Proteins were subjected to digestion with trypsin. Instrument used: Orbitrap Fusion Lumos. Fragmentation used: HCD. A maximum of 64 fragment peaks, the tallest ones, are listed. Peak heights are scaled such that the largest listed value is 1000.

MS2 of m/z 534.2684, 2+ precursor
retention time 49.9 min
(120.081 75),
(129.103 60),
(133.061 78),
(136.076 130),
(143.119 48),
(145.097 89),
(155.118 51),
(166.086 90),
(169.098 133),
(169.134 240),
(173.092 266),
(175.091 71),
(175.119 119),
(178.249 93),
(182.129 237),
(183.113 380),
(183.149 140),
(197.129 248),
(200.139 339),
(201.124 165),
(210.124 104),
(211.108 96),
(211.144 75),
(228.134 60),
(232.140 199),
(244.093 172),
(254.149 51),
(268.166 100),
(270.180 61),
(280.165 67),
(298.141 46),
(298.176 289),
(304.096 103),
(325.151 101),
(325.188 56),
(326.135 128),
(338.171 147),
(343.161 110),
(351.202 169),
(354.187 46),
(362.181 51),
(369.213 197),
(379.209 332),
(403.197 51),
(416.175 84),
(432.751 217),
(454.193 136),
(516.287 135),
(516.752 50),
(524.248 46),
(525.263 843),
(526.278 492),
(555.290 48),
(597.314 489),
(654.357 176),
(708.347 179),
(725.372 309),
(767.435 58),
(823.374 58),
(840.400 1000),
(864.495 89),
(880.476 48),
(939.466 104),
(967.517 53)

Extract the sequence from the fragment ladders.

The precursor ion (m/z 534.2684, charge 2+) has a neutral mass of 1066.522 Da.

y ions in order from the C-terminus, measured from water plus a proton (19.018):
y1 175.119: +156.101 = R
y2 232.140: +57.021 = G
y3 379.209: +147.069 = F
y4 526.278: +147.069 = F
y5 597.314: +71.036 = A
y6 725.372: +128.058 = Q
y7 840.400: +115.028 = D
y8 939.466: +99.066 = V
Final y -> MH+: 128.06 = Q

b series | from N-terminus | start H+ (1.007):
b2 228.134: +227.127 = a gap, perhaps A + R, or L/I + N, or Q + V
b3 343.161: +115.027 = D

Answer: the peptide is QVDQAFFGR, with calculated mass 1066.520 Da.

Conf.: firm, 99%
Interpreted peaks:
840.400	y7
525.263	parent-H2O^2
526.278	y4
597.314	y5
200.139	a2
379.209	y3
725.372	y6
232.140	y2
708.347	y6-NH3
244.093	int DQ
454.193	b4-NH3
326.135	b3-NH3
175.119	y1
343.161	b3
939.466	y8
210.124	b2-H2O
325.151	b3-H2O
211.108	b2-NH3
120.081	F immonium
228.134	b2
823.374	y7-NH3
362.181	y3-NH3
524.248	b5-H2O